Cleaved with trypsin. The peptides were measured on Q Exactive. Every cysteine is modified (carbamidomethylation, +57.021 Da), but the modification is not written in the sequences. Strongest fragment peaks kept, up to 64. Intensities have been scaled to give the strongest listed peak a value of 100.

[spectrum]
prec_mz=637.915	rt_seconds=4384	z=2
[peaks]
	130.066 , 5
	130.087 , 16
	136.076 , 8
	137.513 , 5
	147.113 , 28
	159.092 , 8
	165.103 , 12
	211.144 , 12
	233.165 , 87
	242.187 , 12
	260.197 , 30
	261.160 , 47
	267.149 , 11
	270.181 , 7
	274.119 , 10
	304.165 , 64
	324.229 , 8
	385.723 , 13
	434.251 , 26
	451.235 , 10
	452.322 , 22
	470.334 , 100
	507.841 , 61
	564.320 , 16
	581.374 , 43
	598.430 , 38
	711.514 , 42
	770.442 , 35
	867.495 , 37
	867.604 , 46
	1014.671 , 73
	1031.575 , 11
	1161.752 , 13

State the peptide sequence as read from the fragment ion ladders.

At charge 2+, a precursor m/z of 637.915 gives a neutral mass of 1273.815 Da.

The y ions, taken from the C-terminus, build up from water plus a proton (19.018):
y1 147.113: +128.095 = K
y2 260.197: +113.084 = L/I
y4 470.334: +210.137 = maybe L/I + P; order not shown
y5 598.430: +128.096 = K
y6 711.514: +113.084 = L/I
y 867.604: +156.090 = maybe R, or G + V; order not shown
y 1014.671: +147.067 = F
y 1161.752: +147.081 = F
MH+ exceeds the last y ion by 113.07, corresponding to L/I

The b series is read from the N-terminus and starts from a proton (1.007):
b2 261.160: +260.153 = maybe F + L/I; order not shown
b4 564.320: +303.160 = maybe F + R; order not shown

So far the sequence reads LFF{156.090}LK{210.137}LK, with masses in place of the unread parts. Mass does not tell L from I, so L stands for either.

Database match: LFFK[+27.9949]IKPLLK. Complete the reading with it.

156.090: K[+27.9949], 156.090 by calculation
210.137: PL, 210.137 by calculation
The whole peptide comes to 1273.816 Da, against 1273.815 measured.

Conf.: probable
Interpreted peaks: 130.09 y1-17 | 147.11 y1 | 211.14 internal PL | 233.17 a2 | 242.19 y2-18 | 260.20 y2 | 261.16 b2 | 270.18 internal K[+27.9949]I | 304.17 internal FK[+27.9949] | 324.23 internal PLL | 451.24 internal FFK[+27.9949] | 452.32 y4-18 | 470.33 y4 | 507.84 y8^2 | 564.32 b4 | 581.37 y9^2 | 598.43 y5 | 711.51 y6 | 867.60 y7 | 1014.67 y8 | 1161.75 y9